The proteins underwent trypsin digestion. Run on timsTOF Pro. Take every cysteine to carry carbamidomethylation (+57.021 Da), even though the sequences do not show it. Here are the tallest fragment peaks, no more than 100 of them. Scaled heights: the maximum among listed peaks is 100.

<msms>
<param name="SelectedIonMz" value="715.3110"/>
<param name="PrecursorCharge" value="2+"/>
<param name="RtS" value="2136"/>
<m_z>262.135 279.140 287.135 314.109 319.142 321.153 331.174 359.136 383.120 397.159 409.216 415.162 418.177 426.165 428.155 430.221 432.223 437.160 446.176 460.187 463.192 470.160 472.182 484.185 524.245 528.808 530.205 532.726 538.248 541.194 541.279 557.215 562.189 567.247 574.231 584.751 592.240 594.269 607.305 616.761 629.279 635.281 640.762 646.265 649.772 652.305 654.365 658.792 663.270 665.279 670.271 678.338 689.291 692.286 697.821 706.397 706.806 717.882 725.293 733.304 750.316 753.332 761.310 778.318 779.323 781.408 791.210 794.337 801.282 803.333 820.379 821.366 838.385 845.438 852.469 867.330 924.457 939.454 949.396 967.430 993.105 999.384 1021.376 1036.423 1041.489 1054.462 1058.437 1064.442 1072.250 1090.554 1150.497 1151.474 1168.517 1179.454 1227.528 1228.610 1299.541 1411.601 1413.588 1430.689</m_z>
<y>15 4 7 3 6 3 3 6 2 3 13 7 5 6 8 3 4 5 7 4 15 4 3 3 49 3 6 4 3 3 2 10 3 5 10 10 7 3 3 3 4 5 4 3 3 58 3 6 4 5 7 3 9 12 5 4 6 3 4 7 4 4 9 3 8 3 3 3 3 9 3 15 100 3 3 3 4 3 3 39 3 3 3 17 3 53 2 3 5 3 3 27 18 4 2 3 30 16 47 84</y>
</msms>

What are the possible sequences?
GGFNSEWQDFSR (0.99)

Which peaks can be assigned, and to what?
319.142 internal-GFN; 359.136 b4-NH3; 409.216 y3; 463.192 b5; 524.245 y4; 574.231 b6-H2O; 584.751 y9^2; 592.240 b6; 635.281 y5-NH3; 649.772 y10-NH3^2; 652.305 y5; 706.806 parent-NH3^2; 750.316 a7; 778.318 b7; 820.379 y6-H2O; 821.366 y6-NH3; 838.385 y6; 967.430 y7; 1054.462 y8; 1150.497 y9-H2O; 1151.474 y9-NH3; 1168.517 y9

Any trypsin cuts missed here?
No missed sites.